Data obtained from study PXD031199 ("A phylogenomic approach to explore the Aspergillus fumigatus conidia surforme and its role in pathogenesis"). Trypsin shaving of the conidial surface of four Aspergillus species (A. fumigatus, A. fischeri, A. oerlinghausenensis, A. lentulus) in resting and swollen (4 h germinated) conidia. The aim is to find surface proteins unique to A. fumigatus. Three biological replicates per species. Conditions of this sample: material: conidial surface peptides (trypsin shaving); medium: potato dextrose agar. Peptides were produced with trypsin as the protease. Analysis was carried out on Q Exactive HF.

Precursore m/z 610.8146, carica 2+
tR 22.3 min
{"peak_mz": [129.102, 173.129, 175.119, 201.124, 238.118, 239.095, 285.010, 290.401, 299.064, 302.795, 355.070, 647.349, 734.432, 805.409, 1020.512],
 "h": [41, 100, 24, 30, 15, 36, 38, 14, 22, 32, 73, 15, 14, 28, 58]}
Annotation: 175.119 = y1 +R, 647.349 = y7, 805.409 = y9 +SA, 1020.512 = y12 +GSA, 201.124 = b2 +TV, 173.129 = a2
Best match: TVGSASATGSVGAR
Estimated probability: 85%
Monoisotopic mass: 1219.6157 Da
Cleavage: one end was not made by the enzyme
Residues the ladder does not order: T1-V2, G3-A5, S6-A7, T8-A13